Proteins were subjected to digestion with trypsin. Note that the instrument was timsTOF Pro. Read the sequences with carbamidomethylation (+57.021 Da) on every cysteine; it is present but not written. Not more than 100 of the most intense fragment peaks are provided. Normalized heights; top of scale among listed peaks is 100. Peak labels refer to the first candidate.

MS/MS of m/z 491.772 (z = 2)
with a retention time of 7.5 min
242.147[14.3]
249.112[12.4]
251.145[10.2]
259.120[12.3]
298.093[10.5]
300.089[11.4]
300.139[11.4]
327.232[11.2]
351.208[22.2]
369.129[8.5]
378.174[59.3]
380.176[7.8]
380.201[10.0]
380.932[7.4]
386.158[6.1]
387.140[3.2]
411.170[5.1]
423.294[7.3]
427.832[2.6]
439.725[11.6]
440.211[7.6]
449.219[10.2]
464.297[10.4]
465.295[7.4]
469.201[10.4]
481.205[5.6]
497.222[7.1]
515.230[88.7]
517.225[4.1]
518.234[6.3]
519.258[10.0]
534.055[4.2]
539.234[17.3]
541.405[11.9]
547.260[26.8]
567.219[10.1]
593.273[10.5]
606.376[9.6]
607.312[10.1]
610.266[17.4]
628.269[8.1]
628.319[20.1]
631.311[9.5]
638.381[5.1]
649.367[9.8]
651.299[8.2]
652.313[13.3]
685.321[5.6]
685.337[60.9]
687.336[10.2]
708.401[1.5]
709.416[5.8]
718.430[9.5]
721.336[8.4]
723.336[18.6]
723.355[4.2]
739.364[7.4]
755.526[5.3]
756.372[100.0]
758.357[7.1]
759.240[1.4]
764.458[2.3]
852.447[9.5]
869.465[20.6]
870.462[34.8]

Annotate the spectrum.
m/z 242.147: LAG internal
m/z 369.129: HCA internal
m/z 378.174: y3
m/z 497.222: y4-H2O
m/z 515.230: y4
m/z 628.319: y5
m/z 685.337: y6
m/z 739.364: y7-NH3
m/z 756.372: y7
m/z 852.447: y8-NH3
m/z 869.465: y8

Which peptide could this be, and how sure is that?
- LLAGIHCAK, probability 99%

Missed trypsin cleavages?
It has none.